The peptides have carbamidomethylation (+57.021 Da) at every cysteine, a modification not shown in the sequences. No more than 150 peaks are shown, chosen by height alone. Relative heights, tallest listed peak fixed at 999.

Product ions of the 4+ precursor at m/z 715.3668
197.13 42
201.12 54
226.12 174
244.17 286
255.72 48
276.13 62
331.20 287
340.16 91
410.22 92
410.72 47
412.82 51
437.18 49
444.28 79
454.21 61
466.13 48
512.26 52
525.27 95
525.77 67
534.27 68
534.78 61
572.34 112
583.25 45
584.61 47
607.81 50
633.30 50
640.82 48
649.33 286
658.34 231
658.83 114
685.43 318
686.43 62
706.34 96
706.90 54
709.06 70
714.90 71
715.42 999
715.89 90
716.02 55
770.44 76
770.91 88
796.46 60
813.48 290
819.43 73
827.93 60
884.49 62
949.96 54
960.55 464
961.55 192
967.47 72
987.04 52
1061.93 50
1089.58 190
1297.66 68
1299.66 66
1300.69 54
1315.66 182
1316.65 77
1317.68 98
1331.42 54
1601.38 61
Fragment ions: int LS 201.12, int PQ 226.12, y2 244.17, int FQ 276.13, y3 331.20, int PQN 340.16, b7(2+) 410.22, b7(2+) M+1 410.72, y4 444.28, b4 512.26, b9-H2O(2+) 525.27, b9-NH3(2+) 525.77, b9(2+) 534.27, y5 572.34, int PQNNE 583.25, b10(2+) 607.81, b16(3+) 633.30, b11-H2O(2+) 649.33, b11(2+) 658.34, b11(2+) M+1 658.83, y6 685.43, y6 M+1 686.43, b6 706.34, y7-NH3 796.46, y7 813.48, b7 819.43, y8 960.55, y8 M+1 961.55, y9 1089.58, b11-H2O 1297.66, y11-H2O 1299.66, b11 1315.66, b11 M+1 1316.65, y11 1317.68
Candidate peptides:
#1 FNHLGHIFTFTPQNNEFQLQLSPK as its M+1 isotope (0.90)
Modifications: none; Formula: C133H193N35O36; Calculated mass: 2856.4347 Da; Share of listed intensity explained: 65%; Bonds covered: 15 of 23; Taxon: Homo sapiens; Order taken from the database: F1-L4, G5-H6, F8-T9, P12-Q13, P23-K24

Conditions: This one is from Homo sapiens. Recorded for this sample: material: lung tissue; clinical group: adjacent non-malignant lung tissue; method: nanoLC-MS/MS, Q Exactive Plus, data-dependent, label-free. Peptides were produced with trypsin as the protease. Method used for fragmentation: HCD.